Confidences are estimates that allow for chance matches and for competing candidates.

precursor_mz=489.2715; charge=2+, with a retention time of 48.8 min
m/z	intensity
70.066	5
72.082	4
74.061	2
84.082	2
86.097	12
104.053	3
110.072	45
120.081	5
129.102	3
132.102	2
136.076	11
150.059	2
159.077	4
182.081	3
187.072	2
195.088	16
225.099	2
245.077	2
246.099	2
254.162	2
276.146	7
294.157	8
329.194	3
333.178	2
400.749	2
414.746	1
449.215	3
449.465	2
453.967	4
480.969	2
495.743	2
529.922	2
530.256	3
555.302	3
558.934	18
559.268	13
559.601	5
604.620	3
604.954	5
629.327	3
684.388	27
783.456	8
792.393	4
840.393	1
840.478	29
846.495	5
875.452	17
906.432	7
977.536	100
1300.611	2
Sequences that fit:
* HGVPRPLAM 98%
Elemental formula: C43H72N14O10S
Calculated mass: 976.5277 Da
Precursor mass error: +0.8 ppm
Intensity explained: 64%
Backbone bonds with an ion: 4 of 8
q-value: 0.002
Precursor neutral mass: 976.528 Da
Order taken from the database: P4-A8
Fragment assignments: y1 (150.06); y6 (684.39); y7 (783.46); y8 (840.48); b2 (195.09); b3 (294.16); b8^2 (414.75); b3-H2O (276.15); precursor (977.54); immonium P (70.07); immonium V (72.08); immonium L/I (86.10); immonium M (104.05); immonium H (110.07)

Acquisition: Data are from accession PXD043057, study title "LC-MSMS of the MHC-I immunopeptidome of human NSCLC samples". The sample was sourced from Homo sapiens. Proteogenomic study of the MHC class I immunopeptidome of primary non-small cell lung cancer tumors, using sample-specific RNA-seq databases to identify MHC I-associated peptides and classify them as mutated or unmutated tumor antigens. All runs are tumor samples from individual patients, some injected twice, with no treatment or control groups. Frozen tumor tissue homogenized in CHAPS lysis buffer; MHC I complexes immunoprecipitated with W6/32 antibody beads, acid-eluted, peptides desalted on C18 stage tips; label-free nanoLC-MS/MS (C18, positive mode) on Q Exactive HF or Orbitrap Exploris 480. Recorded for this sample: material: lung tumor tissue; clinical group: non-small cell lung carcinoma; extract: MHC class I immunoprecipitation (W6/32), eluted peptides. The peptides under study were measured in the absence of a protease digestion step.